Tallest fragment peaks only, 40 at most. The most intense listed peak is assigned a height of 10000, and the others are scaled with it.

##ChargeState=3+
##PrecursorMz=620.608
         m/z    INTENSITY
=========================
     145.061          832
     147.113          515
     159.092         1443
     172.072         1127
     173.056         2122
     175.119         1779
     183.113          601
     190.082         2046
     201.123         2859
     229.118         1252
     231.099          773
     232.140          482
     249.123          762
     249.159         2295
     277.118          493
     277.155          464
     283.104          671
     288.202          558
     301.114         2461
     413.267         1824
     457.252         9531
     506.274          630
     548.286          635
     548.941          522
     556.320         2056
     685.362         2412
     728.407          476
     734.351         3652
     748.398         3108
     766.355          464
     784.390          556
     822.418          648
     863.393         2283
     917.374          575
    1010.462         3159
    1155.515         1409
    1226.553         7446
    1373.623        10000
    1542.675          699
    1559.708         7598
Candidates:
1. DGQWFADW[Dioxidation]HEVPQGR | 85%
2. something unlisted | 15%
Formula: C83H110N24O26
Calculated mass: 1858.8023 Da
Intensity explained: 67%
Taxon: Mus musculus
Observed mass: 1858.802 Da
Stretches of unproven order: D1-G2, D7-W8, P12-Q13
Ions assigned:
m/z 145.061: a2
m/z 159.092: Imm-W
m/z 173.056: b2
m/z 175.119: y1
m/z 201.123: EV-CO internal
m/z 229.118: EV internal
m/z 232.140: y2
m/z 283.104: b3-H2O
m/z 301.114: b3
m/z 457.252: y4
m/z 556.320: y5
m/z 685.362: y6
m/z 822.418: y7
m/z 1155.515: y9
m/z 1226.553: y10
m/z 1373.623: y11
m/z 1542.675: y12-NH3
m/z 1559.708: y12

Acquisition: Source species: Mus musculus. Experimental condition: material: RNA pull-down eluate from differentiated neuronal cell lysate; extract: desthiobiotinylated RNA affinity purification. Proteins were subjected to digestion with trypsin. Instrument | Q Exactive HF. The peak lists were processed by MaxQuant, which moves fragments of known charge to their 1+ m/z.